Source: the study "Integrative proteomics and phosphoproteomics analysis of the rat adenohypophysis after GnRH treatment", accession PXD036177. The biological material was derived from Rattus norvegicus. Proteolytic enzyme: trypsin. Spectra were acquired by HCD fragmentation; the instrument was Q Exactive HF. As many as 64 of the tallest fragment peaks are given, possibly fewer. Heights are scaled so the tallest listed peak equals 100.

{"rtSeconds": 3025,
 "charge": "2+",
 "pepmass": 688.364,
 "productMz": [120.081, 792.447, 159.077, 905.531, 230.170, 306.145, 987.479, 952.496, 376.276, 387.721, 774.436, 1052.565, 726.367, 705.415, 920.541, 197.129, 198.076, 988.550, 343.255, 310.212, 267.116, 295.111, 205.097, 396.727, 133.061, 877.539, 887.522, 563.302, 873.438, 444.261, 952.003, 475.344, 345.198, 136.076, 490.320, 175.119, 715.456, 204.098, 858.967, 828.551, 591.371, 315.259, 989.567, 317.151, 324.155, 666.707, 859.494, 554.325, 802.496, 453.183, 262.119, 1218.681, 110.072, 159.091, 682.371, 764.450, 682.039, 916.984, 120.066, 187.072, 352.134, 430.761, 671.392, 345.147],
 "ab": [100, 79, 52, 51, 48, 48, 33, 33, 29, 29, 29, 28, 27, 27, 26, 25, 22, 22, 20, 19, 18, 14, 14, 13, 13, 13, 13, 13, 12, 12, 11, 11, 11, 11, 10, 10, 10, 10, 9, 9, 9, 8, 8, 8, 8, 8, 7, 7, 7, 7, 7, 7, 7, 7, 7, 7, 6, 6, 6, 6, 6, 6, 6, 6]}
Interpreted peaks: 120.08 is Imm-F; 792.45 is b5; 159.08 is y2-H2O; 905.53 is b6; 230.17 is whole tag; 306.15 is y3-H2O; 774.44 is b5-H2O; 1052.57 is b7; 705.42 is b4; 343.26 is b1; 267.12 is M[Oxidation]F-CO internal; 295.11 is M[Oxidation]F internal; 205.10 is FG internal; 877.54 is a6; 887.52 is b6-H2O; 490.32 is b2; 591.37 is b3; 315.26 is a1; 324.16 is y3; 453.18 is y4-H2O; 764.45 is a5; 120.07 is y1; 352.13 is M[Oxidation]FG internal
Proposed peptide: [TMT6plex]-IFTNSLM[Oxidation]FGT (confident)
Mods: a TMT 6/10/11-plex tag on the N-terminus and oxidation on M7
Formula: C60[13C]4H99N12[15N]O18S
Share of listed intensity explained: 53%
Backbone bonds with an ion: 8 of 9
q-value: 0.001
Precursor neutral mass: 1374.713 Da